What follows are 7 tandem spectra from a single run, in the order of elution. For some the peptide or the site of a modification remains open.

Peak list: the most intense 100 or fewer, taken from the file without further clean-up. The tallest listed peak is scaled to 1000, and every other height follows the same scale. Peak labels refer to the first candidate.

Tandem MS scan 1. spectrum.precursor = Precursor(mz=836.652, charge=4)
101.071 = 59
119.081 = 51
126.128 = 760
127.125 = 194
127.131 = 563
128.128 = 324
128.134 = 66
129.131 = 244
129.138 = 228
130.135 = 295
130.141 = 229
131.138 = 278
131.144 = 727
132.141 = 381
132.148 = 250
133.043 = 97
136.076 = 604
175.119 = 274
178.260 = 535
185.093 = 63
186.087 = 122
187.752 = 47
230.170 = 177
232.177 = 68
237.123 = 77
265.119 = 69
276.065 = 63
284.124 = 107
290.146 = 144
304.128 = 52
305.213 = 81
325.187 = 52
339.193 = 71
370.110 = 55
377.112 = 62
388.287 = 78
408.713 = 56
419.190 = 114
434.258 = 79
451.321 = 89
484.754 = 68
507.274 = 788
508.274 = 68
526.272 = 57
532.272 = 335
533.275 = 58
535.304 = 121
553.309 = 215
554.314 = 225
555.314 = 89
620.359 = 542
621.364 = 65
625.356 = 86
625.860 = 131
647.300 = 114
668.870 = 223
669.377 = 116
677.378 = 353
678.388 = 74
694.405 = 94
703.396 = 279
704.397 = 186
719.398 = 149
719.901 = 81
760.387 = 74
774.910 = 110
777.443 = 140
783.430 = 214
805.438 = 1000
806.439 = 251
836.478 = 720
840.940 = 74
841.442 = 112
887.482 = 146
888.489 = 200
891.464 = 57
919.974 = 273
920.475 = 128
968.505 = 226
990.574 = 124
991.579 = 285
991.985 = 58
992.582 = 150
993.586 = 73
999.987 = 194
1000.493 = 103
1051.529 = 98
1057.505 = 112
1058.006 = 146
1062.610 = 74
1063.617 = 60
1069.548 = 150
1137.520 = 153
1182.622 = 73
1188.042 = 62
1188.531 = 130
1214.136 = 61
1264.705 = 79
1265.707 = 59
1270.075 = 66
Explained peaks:
| m/z | ion |
|---|---|
| 101.07 | imm. Q |
| 126.13 | reporter ion |
| 127.13 | reporter ion |
| 127.13 | reporter ion |
| 128.13 | reporter ion |
| 128.13 | reporter ion |
| 129.13 | reporter ion |
| 129.14 | reporter ion |
| 130.14 | reporter ion |
| 130.14 | reporter ion |
| 131.14 | reporter ion |
| 131.14 | reporter ion |
| 132.14 | reporter ion |
| 132.15 | reporter ion |
| 133.04 | imm. C(cam) |
| 136.08 | imm. Y |
| 175.12 | y(1) |
| 186.09 | GQ internal |
| 237.12 | YT-CO internal |
| 265.12 | YT internal |
| 276.07 | C[Carbamidomethyl]D internal |
| 290.15 | y(2) |
| 305.21 | cleaved tag |
| 377.11 | TC[Carbamidomethyl]D internal |
| 419.19 | y(3) |
| 507.27 | b(2) |
| 508.27 | b(2) M+1 |
| 532.27 | y(4) |
| 533.28 | y(4) M+1 |
| 620.36 | b(3) |
| 621.36 | b(3) M+1 |
| 625.36 | y(8) 2+ |
| 625.86 | y(8) 2+ M+1 |
| 647.30 | y(5) |
| 668.87 | y(9) 2+ |
| 669.38 | y(9) 2+ M+1 |
| 677.38 | b(4) |
| 678.39 | b(4) M+1 |
| 719.40 | y(10) 2+ |
| 719.90 | y(10) 2+ M+1 |
| 760.39 | y(6) |
| 774.91 | y(11)-NH3 2+ |
| 777.44 | a(5) |
| 783.43 | y(11) 2+ |
| 805.44 | b(5) |
| 806.44 | b(5) M+1 |
| 840.94 | y(12) 2+ |
| 841.44 | y(12) 2+ M+1 |
| 891.46 | y(13) 2+ |
| 919.97 | y(14) 2+ |
| 920.48 | y(14) 2+ M+1 |
| 968.51 | b(6) |
| 999.99 | y(15) 2+ |
| 1000.49 | y(15) 2+ M+1 |
| 1051.53 | b(7)-H2O |
| 1057.51 | y(16) 2+ |
| 1058.01 | y(16) 2+ M+1 |
| 1069.55 | b(7) |
| 1137.52 | y(17) 2+ |
| 1188.04 | y(18) 2+ |
Ranked matches:
1) [TMTpro]-SDIGQYTC[Carbamidomethyl]DC[Carbamidomethyl]GTDQTSGK[TMTpro]LDIEDR selected as M+1 - 99%
Measured neutral mass: 3342.579 Da (M+1 peak)

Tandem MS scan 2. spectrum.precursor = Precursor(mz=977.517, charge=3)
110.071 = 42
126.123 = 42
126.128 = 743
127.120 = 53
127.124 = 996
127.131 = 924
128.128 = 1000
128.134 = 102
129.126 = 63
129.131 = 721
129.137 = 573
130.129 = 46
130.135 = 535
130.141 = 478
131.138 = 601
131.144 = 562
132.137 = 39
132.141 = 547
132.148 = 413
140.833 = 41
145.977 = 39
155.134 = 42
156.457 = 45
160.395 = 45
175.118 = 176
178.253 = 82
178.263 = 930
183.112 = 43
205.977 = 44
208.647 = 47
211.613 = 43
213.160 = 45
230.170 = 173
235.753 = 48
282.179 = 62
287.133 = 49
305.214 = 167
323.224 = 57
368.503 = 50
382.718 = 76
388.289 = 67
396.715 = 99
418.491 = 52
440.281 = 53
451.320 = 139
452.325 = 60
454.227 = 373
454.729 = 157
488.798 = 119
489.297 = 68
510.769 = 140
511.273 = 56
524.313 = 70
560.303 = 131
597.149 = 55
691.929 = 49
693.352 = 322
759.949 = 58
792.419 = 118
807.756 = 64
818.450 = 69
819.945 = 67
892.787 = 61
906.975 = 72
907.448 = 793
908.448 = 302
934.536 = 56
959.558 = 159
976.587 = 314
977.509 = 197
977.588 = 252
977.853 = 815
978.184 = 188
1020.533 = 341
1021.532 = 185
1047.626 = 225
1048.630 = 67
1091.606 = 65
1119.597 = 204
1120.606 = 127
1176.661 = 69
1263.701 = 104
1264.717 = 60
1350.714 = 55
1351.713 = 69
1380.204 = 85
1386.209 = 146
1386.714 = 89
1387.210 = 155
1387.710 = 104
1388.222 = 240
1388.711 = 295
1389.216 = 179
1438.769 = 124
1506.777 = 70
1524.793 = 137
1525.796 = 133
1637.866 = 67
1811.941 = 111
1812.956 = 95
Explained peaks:
| m/z | ion |
|---|---|
| 126.12 | reporter ion |
| 126.13 | reporter ion |
| 127.12 | reporter ion |
| 127.12 | reporter ion |
| 127.13 | reporter ion |
| 128.13 | reporter ion |
| 128.13 | reporter ion |
| 129.13 | reporter ion |
| 129.13 | reporter ion |
| 129.14 | reporter ion |
| 130.13 | reporter ion |
| 130.14 | reporter ion |
| 130.14 | reporter ion |
| 131.14 | reporter ion |
| 131.14 | reporter ion |
| 132.14 | reporter ion |
| 132.14 | reporter ion |
| 132.15 | reporter ion |
| 175.12 | y(1) |
| 305.21 | cleaved tag |
| 488.80 | y(6) 2+ |
| 489.30 | y(6) 2+ M+1 |
| 524.31 | y(7) 2+ |
| 693.35 | b(3) |
| 792.42 | b(4) |
| 907.45 | b(5) |
| 908.45 | b(5) M+1 |
| 959.56 | y(6)-NH3 |
| 1020.53 | b(6) |
| 1021.53 | b(6) M+1 |
| 1047.63 | y(7) |
| 1048.63 | y(7) M+1 |
| 1091.61 | a(7) |
| 1119.60 | b(7) |
| 1120.61 | b(7) M+1 |
| 1176.66 | y(8) |
| 1263.70 | y(9) |
| 1350.71 | y(10) |
| 1351.71 | y(10) M+1 |
| 1506.78 | y(12)-H2O |
| 1524.79 | y(12) |
| 1525.80 | y(12) M+1 |
| 1637.87 | y(13) |
| 1811.94 | y(15) |
| 1812.96 | y(15) M+1 |
Ranked matches:
1) [TMTpro]-QN[Ammonia-loss]YVDLVSSLSSSSEAPSQGK[TMTpro]R - 50%
2) [TMTpro]-Q[Ammonia-loss]NYVDLVSSLSSSSEAPSQGK[TMTpro]R - 25%
Same sequence; the site is what is uncertain.
Measured neutral mass: 2929.529 Da

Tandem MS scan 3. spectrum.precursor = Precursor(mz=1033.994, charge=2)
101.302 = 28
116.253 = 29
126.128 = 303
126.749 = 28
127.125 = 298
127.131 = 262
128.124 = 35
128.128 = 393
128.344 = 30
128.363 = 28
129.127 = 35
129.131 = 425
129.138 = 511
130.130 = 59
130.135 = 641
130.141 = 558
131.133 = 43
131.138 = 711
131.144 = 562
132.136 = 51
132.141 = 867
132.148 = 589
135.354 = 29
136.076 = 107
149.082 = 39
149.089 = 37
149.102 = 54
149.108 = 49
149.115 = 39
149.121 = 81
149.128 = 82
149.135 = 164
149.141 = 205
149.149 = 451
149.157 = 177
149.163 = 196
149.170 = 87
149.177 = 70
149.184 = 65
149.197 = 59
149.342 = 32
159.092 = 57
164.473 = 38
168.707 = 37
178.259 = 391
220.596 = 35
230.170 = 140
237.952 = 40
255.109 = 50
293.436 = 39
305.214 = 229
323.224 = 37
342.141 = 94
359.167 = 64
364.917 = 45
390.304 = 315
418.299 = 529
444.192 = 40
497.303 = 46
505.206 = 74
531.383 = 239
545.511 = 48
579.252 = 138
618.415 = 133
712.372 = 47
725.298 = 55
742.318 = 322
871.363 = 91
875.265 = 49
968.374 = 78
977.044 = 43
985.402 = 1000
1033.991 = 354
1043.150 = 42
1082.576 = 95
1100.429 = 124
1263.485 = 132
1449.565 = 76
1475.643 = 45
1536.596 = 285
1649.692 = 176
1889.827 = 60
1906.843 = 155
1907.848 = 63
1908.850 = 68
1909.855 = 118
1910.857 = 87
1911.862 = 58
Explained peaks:
| m/z | ion |
|---|---|
| 126.13 | reporter ion |
| 127.13 | reporter ion |
| 127.13 | reporter ion |
| 128.12 | reporter ion |
| 128.13 | reporter ion |
| 129.13 | reporter ion |
| 129.13 | reporter ion |
| 129.14 | reporter ion |
| 130.13 | reporter ion |
| 130.14 | reporter ion |
| 130.14 | reporter ion |
| 131.13 | reporter ion |
| 131.14 | reporter ion |
| 131.14 | reporter ion |
| 132.14 | reporter ion |
| 132.14 | reporter ion |
| 132.15 | reporter ion |
| 136.08 | imm. Y |
| 159.09 | imm. W |
| 255.11 | y(2)-NH3 |
| 305.21 | cleaved tag |
| 342.14 | y(3)-NH3 |
| 359.17 | y(3) |
| 390.30 | a(1) |
| 418.30 | b(1) |
| 505.21 | y(4)-NH3 |
| 531.38 | b(2) |
| 579.25 | y(5) |
| 618.42 | b(3) |
| 725.30 | y(11) 2+ |
| 742.32 | y(6) |
| 871.36 | y(7) |
| 968.37 | y(8)-NH3 |
| 985.40 | y(8) |
| 1033.99 | precursor 2+ |
| 1082.58 | b(6) |
| 1100.43 | y(9) |
| 1263.49 | y(10) |
| 1449.57 | y(11) |
| 1536.60 | y(12) |
| 1649.69 | y(13) |
Ranked matches:
1) [TMTpro]-LISWYDNEYGYSN[Ammonia-loss]R - 70%
Measured neutral mass: 2065.973 Da

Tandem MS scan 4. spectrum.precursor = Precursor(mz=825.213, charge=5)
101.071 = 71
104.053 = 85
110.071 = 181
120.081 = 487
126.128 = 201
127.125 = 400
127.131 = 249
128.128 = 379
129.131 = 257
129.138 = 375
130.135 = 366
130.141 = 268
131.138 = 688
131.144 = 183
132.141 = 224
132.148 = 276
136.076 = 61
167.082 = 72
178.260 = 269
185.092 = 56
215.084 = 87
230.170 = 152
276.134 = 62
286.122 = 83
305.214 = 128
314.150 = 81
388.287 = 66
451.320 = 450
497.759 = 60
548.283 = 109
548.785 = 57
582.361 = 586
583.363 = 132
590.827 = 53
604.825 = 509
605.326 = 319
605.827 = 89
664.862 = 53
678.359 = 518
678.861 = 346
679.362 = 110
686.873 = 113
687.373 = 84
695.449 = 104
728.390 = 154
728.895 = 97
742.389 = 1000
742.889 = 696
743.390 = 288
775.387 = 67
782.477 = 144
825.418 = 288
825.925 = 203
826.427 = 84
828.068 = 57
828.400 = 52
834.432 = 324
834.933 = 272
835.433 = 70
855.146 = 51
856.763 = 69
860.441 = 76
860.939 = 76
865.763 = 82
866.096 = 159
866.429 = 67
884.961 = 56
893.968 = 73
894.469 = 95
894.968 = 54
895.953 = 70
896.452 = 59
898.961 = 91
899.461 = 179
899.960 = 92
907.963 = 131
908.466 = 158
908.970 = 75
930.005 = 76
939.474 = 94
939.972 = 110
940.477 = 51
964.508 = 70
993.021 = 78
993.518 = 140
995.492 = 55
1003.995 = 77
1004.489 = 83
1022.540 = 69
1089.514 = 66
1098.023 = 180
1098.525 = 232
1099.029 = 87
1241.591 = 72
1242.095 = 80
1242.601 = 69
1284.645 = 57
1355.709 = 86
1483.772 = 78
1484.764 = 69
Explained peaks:
| m/z | ion |
|---|---|
| 101.07 | imm. Q |
| 104.05 | imm. M |
| 110.07 | imm. H |
| 120.08 | imm. F |
| 126.13 | reporter ion |
| 127.13 | reporter ion |
| 127.13 | reporter ion |
| 128.13 | reporter ion |
| 129.13 | reporter ion |
| 129.14 | reporter ion |
| 130.14 | reporter ion |
| 130.14 | reporter ion |
| 131.14 | reporter ion |
| 131.14 | reporter ion |
| 132.14 | reporter ion |
| 132.15 | reporter ion |
| 136.08 | imm. Y |
| 167.08 | PS-H2O internal |
| 185.09 | PS internal |
| 276.13 | FQ internal |
| 305.21 | cleaved tag |
| 451.32 | y(1) |
| 497.76 | b(5) 2+ |
| 548.28 | b(6) 2+ |
| 548.79 | b(6) 2+ M+1 |
| 582.36 | y(2) |
| 583.36 | y(2) M+1 |
| 604.83 | b(7) 2+ |
| 605.33 | b(7) 2+ M+1 |
| 605.83 | b(7) 2+ M+2 |
| 678.36 | b(8) 2+ |
| 678.86 | b(8) 2+ M+1 |
| 679.36 | b(8) 2+ M+2 |
| 695.45 | y(3) |
| 742.39 | b(9) 2+ |
| 742.89 | b(9) 2+ M+1 |
| 743.39 | b(9) 2+ M+2 |
| 775.39 | y(10) 2+ |
| 782.48 | y(4) |
| 834.43 | b(11) 2+ |
| 834.93 | b(11) 2+ M+1 |
| 835.43 | b(11) 2+ M+2 |
| 860.44 | y(12) 2+ |
| 860.94 | y(12) 2+ M+1 |
| 895.95 | y(13) 2+ |
| 896.45 | y(13) 2+ M+1 |
| 898.96 | b(12)-H2O 2+ |
| 899.46 | b(12)-NH3 2+ |
| 899.96 | b(12)-NH3 2+ M+1 |
| 907.96 | b(12) 2+ |
| 908.47 | b(12) 2+ M+1 |
| 908.97 | b(12) 2+ M+2 |
| 939.47 | y(14) 2+ |
| 939.97 | y(14) 2+ M+1 |
| 940.48 | y(14) 2+ M+2 |
| 964.51 | b(13) 2+ |
| 993.02 | b(14) 2+ |
| 993.52 | b(14) 2+ M+1 |
| 995.49 | y(15)-NH3 2+ |
| 1004.00 | y(15) 2+ |
| 1004.49 | y(15) 2+ M+1 |
| 1089.51 | y(17)-NH3 2+ |
| 1098.02 | y(17) 2+ |
| 1098.53 | y(17) 2+ M+1 |
| 1099.03 | y(17) 2+ M+2 |
| 1355.71 | b(8) |
| 1483.77 | b(9) |
| 1484.76 | b(9) M+1 |
Ranked matches:
1) [TMTpro]-FRC[Carbamidomethyl]PETLFQPSFIGMESAGIHETTYNSIMK[TMTpro] plus a sodium ion in place of a proton (+21.982 Da), site not determined - 90%
Measured neutral mass: 4121.029 Da

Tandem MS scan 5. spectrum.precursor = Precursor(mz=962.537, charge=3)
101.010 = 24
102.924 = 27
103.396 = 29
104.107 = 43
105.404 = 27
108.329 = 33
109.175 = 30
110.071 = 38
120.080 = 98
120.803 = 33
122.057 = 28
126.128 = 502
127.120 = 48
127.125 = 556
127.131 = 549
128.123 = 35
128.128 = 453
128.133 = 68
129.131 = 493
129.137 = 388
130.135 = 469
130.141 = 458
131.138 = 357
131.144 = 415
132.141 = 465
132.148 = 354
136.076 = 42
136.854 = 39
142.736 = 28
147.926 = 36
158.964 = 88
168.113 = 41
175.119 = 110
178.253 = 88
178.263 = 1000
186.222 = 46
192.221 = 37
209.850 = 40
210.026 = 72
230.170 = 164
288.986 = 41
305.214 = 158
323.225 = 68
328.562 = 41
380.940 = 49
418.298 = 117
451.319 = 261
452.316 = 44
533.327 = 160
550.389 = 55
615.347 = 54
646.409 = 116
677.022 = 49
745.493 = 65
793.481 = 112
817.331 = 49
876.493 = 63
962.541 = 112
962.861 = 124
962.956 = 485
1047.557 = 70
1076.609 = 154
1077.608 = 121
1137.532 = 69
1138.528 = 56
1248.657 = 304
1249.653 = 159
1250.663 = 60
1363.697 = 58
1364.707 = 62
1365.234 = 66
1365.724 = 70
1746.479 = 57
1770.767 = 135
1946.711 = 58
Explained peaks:
| m/z | ion |
|---|---|
| 120.08 | imm. F |
| 126.13 | reporter ion |
| 127.12 | reporter ion |
| 127.13 | reporter ion |
| 127.13 | reporter ion |
| 128.12 | reporter ion |
| 128.13 | reporter ion |
| 128.13 | reporter ion |
| 129.13 | reporter ion |
| 129.14 | reporter ion |
| 130.14 | reporter ion |
| 130.14 | reporter ion |
| 131.14 | reporter ion |
| 131.14 | reporter ion |
| 132.14 | reporter ion |
| 132.15 | reporter ion |
| 175.12 | y(1) |
| 305.21 | cleaved tag |
| 418.30 | b(1) |
| 533.33 | b(2) |
| 615.35 | y(6)-NH3 |
| 646.41 | b(3) |
| 793.48 | b(4) |
| 876.49 | y(8) |
| 962.54 | precursor 3+ |
| 1076.61 | y(10) |
| 1077.61 | y(10) M+1 |
| 1248.66 | y(12) |
| 1249.65 | y(12) M+1 |
| 1250.66 | y(12) M+2 |
| 1363.70 | y(13) |
| 1364.71 | y(13) M+1 |
Ranked matches:
1) [TMTpro]-IDIFPAK[TMTpro]EN[Deamidated]GDLSPFSGISLR - 90%
Measured neutral mass: 2884.589 Da

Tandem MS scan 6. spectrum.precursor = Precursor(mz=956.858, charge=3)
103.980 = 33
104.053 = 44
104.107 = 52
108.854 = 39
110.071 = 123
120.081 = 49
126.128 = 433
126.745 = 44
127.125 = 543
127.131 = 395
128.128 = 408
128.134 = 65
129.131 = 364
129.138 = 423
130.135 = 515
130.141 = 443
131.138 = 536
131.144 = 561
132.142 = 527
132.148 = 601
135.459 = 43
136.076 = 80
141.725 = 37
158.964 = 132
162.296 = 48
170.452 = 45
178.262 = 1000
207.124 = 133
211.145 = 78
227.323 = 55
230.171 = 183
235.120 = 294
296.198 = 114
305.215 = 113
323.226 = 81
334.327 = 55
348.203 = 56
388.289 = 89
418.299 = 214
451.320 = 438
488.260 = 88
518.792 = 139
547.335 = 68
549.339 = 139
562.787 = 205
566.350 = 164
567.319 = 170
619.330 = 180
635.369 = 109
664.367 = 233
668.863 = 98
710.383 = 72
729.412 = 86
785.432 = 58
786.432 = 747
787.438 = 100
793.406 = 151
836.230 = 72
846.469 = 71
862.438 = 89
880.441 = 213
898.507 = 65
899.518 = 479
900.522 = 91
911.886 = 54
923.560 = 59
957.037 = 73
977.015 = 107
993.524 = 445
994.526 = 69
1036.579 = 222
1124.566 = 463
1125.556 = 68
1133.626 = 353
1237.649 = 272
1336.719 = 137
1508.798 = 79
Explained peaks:
| m/z | ion |
|---|---|
| 104.05 | imm. M |
| 110.07 | imm. H |
| 126.13 | reporter ion |
| 127.13 | reporter ion |
| 127.13 | reporter ion |
| 128.13 | reporter ion |
| 128.13 | reporter ion |
| 129.13 | reporter ion |
| 129.14 | reporter ion |
| 130.14 | reporter ion |
| 130.14 | reporter ion |
| 131.14 | reporter ion |
| 131.14 | reporter ion |
| 132.14 | reporter ion |
| 132.15 | reporter ion |
| 136.08 | imm. Y |
| 207.12 | PH-CO internal |
| 235.12 | PH internal |
| 305.22 | cleaved tag |
| 348.20 | PHI internal |
| 418.30 | b(1) |
| 451.32 | y(1) |
| 518.79 | y(6) 2+ |
| 549.34 | b(2) |
| 566.35 | y(2) |
| 567.32 | y(7) 2+ |
| 664.37 | b(3) |
| 729.41 | y(3) |
| 786.43 | y(4) |
| 787.44 | y(4) M+1 |
| 793.41 | b(4) |
| 862.44 | b(5)-H2O |
| 880.44 | b(5) |
| 899.52 | y(5) |
| 900.52 | y(5) M+1 |
| 977.02 | b(15)-NH3 2+ |
| 993.52 | b(6) |
| 994.53 | b(6) M+1 |
| 1036.58 | y(6) |
| 1124.57 | b(7) |
| 1133.63 | y(7) |
| 1237.65 | b(8) |
| 1336.72 | b(9) |
| 1508.80 | b(11) |
Ranked matches:
1) [TMTpro]-LMN[Deamidated]ESLMLVTALNPHIGYDK[TMTpro] - 99%
Measured neutral mass: 2867.552 Da

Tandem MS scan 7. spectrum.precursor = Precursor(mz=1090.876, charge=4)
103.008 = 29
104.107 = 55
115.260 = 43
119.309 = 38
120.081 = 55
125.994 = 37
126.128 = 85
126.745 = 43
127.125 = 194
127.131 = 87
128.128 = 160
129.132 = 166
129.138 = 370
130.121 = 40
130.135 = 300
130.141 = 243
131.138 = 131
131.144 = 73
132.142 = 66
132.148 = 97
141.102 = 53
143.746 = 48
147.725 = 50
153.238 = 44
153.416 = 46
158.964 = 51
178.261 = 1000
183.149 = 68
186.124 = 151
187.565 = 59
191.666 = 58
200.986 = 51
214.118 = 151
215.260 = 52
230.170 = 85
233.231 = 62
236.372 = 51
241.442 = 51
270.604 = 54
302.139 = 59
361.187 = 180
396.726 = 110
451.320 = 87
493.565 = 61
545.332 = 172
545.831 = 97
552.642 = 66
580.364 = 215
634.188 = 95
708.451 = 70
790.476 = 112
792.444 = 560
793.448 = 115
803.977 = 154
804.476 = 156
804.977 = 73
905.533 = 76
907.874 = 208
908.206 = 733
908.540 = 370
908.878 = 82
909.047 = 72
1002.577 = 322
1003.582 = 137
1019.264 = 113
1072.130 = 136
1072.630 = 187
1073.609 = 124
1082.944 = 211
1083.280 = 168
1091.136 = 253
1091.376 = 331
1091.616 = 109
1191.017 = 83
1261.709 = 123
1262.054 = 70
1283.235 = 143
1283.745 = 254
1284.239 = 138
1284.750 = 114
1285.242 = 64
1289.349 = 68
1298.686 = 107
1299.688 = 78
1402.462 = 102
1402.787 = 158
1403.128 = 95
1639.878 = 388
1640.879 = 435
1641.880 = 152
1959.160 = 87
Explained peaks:
| m/z | ion |
|---|---|
| 120.08 | imm. F |
| 126.13 | reporter ion |
| 127.13 | reporter ion |
| 127.13 | reporter ion |
| 128.13 | reporter ion |
| 129.13 | reporter ion |
| 129.14 | reporter ion |
| 130.14 | reporter ion |
| 130.14 | reporter ion |
| 131.14 | reporter ion |
| 131.14 | reporter ion |
| 132.14 | reporter ion |
| 132.15 | reporter ion |
| 186.12 | a(2) |
| 214.12 | b(2) |
| 361.19 | b(3) |
| 396.73 | y(4) 2+ |
| 451.32 | y(1) |
| 580.36 | y(2) |
| 792.44 | y(4) |
| 793.45 | y(4) M+1 |
| 905.53 | y(5) |
| 907.87 | y(21) 3+ |
| 1002.58 | y(6) |
| 1003.58 | y(6) M+1 |
| 1261.71 | y(8)-NH3 |
| 1298.69 | b(12) |
| 1299.69 | b(12) M+1 |
| 1639.88 | b(15) |
| 1640.88 | b(15) M+1 |
| 1641.88 | b(15) M+2 |
Ranked matches:
1) NVFIIGATNRPDIIDPAILRPGRLDQLIYIPLPDEK[TMTpro] - 90%
Measured neutral mass: 4359.475 Da

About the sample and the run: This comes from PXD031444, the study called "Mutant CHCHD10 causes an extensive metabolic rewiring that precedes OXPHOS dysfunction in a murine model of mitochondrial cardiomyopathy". In terms of species, the sample is from Mus musculus. Conditions of this sample: material: heart. The digest was prepared with trypsin. Instrument used: Orbitrap Fusion Lumos. Fragmentation used: HCD.